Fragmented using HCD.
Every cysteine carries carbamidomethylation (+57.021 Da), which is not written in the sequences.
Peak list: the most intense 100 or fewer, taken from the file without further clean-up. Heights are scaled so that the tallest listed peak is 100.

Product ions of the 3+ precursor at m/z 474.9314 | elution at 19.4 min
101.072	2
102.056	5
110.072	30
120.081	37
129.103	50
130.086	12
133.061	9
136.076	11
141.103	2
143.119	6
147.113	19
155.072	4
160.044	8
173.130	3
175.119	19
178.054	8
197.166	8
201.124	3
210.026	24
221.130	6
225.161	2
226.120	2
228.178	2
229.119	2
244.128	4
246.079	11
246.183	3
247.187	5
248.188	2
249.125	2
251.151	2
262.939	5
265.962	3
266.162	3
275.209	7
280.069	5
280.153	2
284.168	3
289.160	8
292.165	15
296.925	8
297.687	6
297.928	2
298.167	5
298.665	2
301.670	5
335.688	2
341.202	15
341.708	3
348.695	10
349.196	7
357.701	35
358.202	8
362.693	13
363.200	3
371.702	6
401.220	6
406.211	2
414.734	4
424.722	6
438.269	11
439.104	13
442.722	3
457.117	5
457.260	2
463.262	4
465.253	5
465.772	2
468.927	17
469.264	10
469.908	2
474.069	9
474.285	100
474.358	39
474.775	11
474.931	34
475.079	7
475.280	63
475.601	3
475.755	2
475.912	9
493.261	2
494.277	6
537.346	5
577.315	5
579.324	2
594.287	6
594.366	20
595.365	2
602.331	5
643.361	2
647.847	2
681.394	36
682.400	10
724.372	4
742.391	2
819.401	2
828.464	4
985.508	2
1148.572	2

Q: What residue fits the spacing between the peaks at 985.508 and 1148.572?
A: That is a gap of 163.064, so it matches tyrosine (Y) (residue mass 163.063).

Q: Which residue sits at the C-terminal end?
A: Lysine (K)

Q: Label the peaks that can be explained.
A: 147.113 y1 +K, 275.209 y2 +K, 438.269 y3 +Y, 537.346 y4 +V, 594.366 y5 +G, 297.687 y5(2+), 681.394 y6 +S, 341.202 y6(2+), 828.464 y7 +F, 414.734 y7(2+), 465.253 y8(2+) +T, 579.324 y10(2+) +VE, 643.361 y11(2+) +K, 266.162 b2 +HK, 494.277 b4 +VE, 298.167 b5(2+) +T, 742.391 b6 +F, 371.702 b6(2+), 985.508 b9 +SGV, 493.261 b9(2+), 1148.572 b10 +Y, 129.103 y1-H2O, 130.086 y1-NH3, 577.315 b5-H2O, 289.160 b5-H2O(2+), 724.372 b6-H2O, 362.693 b6-H2O(2+), 406.211 b7-H2O(2+), 468.927 parent-H2O(3+), 474.931 parent(3+), 201.124 internal VE-CO, 221.130 internal TF-CO, 226.120 internal SGV-H2O, 229.119 internal VE, 244.128 internal SGV, 249.125 internal TF, 292.165 internal YK, 102.056 imm(E), 110.072 imm(H), 120.081 imm(F), 136.076 imm(Y), 469.264 parent-H2O(3+)+i, 595.365 y5+i, 682.400 y6+i

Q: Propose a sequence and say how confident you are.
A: HKVETFSGVYKK, probability 0.99

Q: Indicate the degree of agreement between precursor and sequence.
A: Compared with the calculated m/z (474.9295), the error amounts to +4.0 ppm.

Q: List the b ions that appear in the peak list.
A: b2, b4, b5, b6, b9 and b10.

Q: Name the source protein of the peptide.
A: Small ribosomal subunit protein eS7 (RPS7, P62081), residues 168 to 179.